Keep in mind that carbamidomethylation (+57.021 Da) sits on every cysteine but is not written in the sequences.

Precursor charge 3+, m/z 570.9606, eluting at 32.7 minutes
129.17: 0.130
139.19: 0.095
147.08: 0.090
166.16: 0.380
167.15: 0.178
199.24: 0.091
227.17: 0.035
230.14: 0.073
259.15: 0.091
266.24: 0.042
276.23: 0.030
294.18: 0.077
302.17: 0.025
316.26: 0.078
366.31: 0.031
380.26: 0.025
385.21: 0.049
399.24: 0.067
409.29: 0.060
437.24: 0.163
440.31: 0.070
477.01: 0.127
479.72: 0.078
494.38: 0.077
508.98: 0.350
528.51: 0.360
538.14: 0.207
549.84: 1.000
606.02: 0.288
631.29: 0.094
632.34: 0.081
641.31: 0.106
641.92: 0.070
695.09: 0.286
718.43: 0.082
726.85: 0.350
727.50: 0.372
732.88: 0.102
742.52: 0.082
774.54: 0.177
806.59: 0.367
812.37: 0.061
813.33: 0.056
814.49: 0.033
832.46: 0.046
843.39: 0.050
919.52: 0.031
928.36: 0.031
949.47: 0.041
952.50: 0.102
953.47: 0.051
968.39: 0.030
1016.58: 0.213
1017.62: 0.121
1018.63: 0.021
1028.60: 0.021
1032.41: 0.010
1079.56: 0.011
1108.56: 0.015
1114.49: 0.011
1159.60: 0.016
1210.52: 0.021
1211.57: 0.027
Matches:
#1 [Formyl]-VMGNAGHPSSLKPIM[Oxidation]K (prob. 85%)
Mods: formylation on the N-terminus and oxidation on M15
Chemical formula: C73H123N21O22S2
Theoretical neutral mass: 1709.8593 Da
Bonds covered: 11 of 15
Fragment matches: [(129.17, "y1-H2O"), (147.08, "y1"), (259.15, "b2"), (276.23, "y2-H2O"), (294.18, "y2"), (316.26, "b3"), (440.31, "b9^2+"), (508.98, "y9^2+"), (528.51, "y15^3+"), (606.02, "y11^2+"), (641.31, "y12^2+"), (695.09, "b7"), (726.85, "y14^2+"), (832.46, "y7"), (919.52, "y8"), (1016.58, "y9"), (1017.62, "y9 iso1"), (1079.56, "b11"), (1210.52, "y11")]

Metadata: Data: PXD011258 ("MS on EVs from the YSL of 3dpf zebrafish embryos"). The sample comes from Danio rerio. Recorded for this sample: material: extracellular vesicles. Enzyme: trypsin. Fragmentation by HCD; spectra measured on LTQ Orbitrap. Fragments were measured at unit resolution, so match them within 0.5 m/z.